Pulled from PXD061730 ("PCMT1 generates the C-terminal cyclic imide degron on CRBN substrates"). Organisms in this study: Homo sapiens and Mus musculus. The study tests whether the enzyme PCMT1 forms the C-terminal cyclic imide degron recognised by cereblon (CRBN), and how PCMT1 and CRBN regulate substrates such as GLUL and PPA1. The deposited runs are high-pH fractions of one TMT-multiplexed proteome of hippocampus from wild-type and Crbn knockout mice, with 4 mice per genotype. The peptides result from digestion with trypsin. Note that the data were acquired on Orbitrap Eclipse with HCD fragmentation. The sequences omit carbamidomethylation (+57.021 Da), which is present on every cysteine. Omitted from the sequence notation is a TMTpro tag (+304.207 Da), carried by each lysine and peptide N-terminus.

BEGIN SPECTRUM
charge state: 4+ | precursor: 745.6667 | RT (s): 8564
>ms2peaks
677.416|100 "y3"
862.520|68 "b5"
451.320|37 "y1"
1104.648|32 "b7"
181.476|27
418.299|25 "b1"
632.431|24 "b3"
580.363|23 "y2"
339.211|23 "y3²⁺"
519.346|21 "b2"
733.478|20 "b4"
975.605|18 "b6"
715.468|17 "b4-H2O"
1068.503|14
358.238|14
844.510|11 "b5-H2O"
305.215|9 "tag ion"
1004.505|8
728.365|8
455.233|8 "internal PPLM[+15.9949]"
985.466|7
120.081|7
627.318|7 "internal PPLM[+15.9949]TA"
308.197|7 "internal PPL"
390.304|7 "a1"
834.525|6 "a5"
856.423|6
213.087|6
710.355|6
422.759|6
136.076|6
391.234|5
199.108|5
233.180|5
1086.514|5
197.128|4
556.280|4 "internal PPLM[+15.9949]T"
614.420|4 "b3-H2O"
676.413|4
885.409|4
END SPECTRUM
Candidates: {"ITLTEIEPPLM[+15.9949]TATQETIPEK": 0.99}
Mods: oxidation on M11
Formula: C120[13C]14H225N25[15N]4O43S
Monoisotopic mass: 2978.6383 Da
Matched intensity: 76%
Bond coverage: 10 of 20
Protein: Reticulon-1 (Rtn1, Q8K0T0)
Organism: Mus musculus
Residues whose order the peaks leave open: P8-I18